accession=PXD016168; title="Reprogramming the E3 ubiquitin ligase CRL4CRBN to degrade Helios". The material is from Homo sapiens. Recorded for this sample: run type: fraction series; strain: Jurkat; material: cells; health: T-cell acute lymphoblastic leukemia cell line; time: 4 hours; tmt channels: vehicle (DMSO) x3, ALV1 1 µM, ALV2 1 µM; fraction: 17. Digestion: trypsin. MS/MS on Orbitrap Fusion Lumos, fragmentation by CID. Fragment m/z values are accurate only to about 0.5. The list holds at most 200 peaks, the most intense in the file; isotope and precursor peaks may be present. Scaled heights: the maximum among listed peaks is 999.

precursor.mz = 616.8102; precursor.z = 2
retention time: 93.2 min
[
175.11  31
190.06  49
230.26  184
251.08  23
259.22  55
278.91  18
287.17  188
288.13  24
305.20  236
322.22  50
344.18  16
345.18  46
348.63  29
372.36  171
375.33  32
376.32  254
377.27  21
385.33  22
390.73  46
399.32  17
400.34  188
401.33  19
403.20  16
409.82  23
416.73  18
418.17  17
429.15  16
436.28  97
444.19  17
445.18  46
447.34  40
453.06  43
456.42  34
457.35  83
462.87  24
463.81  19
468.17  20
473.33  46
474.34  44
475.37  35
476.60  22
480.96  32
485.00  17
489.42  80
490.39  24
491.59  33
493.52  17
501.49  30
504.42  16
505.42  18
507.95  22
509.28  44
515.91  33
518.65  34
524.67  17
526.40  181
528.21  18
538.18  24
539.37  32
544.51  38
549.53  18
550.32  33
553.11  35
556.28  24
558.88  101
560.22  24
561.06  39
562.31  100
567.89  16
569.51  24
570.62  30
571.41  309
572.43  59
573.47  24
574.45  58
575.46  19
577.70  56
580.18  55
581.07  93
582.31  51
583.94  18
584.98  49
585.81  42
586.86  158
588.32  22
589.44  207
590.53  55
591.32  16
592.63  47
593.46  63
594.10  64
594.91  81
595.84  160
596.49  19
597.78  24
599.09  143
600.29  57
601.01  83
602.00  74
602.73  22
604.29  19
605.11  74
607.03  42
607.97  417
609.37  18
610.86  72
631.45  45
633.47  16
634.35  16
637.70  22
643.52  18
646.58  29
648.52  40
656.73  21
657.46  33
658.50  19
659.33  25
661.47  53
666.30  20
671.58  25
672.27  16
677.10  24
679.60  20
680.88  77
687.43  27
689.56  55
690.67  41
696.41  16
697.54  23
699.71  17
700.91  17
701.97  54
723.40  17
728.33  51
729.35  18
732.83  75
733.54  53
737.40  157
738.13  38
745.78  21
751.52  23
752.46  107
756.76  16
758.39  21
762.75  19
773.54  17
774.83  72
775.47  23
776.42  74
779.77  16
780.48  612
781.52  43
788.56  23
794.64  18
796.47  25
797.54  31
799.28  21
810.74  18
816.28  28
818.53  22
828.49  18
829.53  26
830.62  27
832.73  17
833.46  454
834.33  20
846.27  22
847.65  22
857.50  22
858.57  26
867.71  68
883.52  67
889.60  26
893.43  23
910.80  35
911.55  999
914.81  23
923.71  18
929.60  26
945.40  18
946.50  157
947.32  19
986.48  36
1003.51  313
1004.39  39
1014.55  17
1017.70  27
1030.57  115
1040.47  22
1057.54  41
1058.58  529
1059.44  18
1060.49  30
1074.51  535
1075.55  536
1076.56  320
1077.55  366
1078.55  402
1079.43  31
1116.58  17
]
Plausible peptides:
1) [+229.1629]-GIGC[+57.0215]YMFR (high)
Modifications: a TMT 6/10/11-plex tag on the N-terminus and carbamidomethylation on C4
Elemental formula: C52[13C]4H86N13[15N]O13S2
Intensity explained: 34%
Observed mass: 1231.606 Da
Annotated peaks: 175.11 -> y1+, 259.22 -> a1+, 287.17 -> b1+, 305.20 -> y2-NH3+, 322.22 -> y2+, 372.36 -> a2+, 400.34 -> b2+, 401.33 -> b2+ iso1, 436.28 -> y3-NH3+, 457.35 -> b3+, 589.44 -> a4+, 607.97 -> parent-H2O++, 752.46 -> a5+, 776.42 -> y5+, 780.48 -> b5+, 781.52 -> b5+ iso1, 833.46 -> y6+, 834.33 -> y6+ iso1, 911.55 -> b6+, 946.50 -> y7+, 947.32 -> y7+ iso1, 1030.57 -> a7+, 1058.58 -> b7+, 1059.44 -> b7+ iso1